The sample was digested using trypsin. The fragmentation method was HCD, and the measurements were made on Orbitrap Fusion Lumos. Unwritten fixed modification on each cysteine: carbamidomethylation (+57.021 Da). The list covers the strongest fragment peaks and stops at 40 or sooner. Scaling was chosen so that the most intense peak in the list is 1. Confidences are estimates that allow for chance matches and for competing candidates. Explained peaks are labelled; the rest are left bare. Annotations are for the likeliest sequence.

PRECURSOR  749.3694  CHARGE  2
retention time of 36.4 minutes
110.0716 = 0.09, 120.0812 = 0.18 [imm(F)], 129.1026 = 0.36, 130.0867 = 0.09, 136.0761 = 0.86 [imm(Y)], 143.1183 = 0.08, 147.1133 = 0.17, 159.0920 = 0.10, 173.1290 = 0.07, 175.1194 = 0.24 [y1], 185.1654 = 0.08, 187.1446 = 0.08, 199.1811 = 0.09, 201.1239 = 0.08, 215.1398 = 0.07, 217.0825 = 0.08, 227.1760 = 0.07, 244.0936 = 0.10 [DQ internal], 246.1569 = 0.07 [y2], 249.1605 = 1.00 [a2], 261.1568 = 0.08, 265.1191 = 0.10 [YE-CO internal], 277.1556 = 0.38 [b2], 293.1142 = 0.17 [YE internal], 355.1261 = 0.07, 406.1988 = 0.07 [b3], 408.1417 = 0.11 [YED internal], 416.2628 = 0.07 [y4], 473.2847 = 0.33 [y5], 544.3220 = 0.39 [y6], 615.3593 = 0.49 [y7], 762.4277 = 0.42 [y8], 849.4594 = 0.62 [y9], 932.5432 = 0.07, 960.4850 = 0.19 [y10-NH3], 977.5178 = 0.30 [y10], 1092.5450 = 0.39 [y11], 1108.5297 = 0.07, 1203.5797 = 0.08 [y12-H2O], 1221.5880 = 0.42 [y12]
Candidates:
- IYEDQSFAAGGLAR (prob. 0.99)
Modified residues: none; Precursor mass error: -1.1 ppm; Bond coverage: 11 of 13; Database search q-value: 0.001; Cleavage: one end was not made by the enzyme; Stretches of unproven order: I1-Y2, G11-L12